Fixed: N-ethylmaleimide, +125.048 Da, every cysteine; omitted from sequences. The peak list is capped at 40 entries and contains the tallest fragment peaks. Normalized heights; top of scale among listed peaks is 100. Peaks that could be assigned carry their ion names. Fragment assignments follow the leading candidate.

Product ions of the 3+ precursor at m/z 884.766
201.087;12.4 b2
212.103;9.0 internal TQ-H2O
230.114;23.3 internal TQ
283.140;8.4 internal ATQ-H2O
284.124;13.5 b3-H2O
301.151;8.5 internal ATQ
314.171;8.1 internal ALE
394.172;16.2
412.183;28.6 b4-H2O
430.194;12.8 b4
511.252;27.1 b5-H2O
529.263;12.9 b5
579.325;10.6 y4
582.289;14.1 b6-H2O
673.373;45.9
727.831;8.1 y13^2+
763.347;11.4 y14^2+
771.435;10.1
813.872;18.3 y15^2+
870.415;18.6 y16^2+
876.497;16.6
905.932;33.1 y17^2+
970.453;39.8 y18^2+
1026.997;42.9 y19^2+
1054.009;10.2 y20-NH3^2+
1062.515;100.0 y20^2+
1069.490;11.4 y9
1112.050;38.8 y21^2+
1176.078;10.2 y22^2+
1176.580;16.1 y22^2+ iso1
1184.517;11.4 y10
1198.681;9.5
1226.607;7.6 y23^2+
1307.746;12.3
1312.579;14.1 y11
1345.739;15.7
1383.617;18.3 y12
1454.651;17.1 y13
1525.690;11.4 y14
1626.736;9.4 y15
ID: Q[+0.9840]ATQVALEALTAAAQDNSSSDEKFR
Chance of being right: 0.95
Modified residues: deamidation on Q1
Formula: C110H178N32O44
Calculated monoisotopic mass: 2651.2675 Da
Backbone bonds with an ion: 16 of 24
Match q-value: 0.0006
Source protein: T-complex protein 1 subunit beta (CCT2, Q9W392)
Residues: 132-156

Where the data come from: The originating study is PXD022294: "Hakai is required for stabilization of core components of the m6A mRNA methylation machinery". The biological material was derived from Drosophila melanogaster. The sample: strain: S2R+; material: cells; silac mix: Hakai knockdown (heavy) vs lacZ control knockdown (light), forward. Digestion: trypsin. Spectra from Q Exactive Plus, fragmentation method HCD.